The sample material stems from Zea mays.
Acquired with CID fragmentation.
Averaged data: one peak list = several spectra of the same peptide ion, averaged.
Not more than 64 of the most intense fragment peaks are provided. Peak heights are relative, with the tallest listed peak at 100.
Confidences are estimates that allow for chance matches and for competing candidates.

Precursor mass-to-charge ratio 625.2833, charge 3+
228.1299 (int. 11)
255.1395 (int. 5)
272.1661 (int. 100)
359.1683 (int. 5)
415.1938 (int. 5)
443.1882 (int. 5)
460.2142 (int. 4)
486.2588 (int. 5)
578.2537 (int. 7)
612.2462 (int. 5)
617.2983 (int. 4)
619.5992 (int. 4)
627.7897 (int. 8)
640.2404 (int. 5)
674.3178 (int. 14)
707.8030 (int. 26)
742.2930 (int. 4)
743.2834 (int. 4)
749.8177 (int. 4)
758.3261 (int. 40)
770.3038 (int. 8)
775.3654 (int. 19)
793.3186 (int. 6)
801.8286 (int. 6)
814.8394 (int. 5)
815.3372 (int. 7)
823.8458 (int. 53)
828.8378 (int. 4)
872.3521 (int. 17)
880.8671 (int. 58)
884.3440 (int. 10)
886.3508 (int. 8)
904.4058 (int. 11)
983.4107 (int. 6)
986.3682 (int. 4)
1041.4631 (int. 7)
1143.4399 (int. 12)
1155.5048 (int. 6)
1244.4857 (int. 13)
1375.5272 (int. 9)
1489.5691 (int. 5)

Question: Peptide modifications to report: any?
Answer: Yes, it carries carbamidomethylation on C5.

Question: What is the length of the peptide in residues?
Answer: Length: 16 residues.

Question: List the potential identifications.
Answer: INMTC(+57.02)VNHETGMVDPR
Probability correct: 0.99

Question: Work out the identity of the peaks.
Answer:
228.1299 b2
255.1395 y2-NH3
272.1661 y2
359.1683 b3
443.1882 b4-NH3
460.2142 b4
486.2588 y4
578.2537 y10(2+)
617.2983 y5
619.5992 prec-NH3(3+)
627.7897 y11(2+)
674.3178 y6
707.8030 y12(2+)
749.8177 y13-NH3(2+)
758.3261 y13(2+)
775.3654 y7
793.3186 b14-NH3(2+)
801.8286 b14(2+)
814.8394 y14-H2O(2+)
815.3372 b7-H2O
823.8458 y14(2+)
872.3521 y15-NH3(2+)
880.8671 y15(2+)
904.4058 y8
1041.4631 y9
1155.5048 y10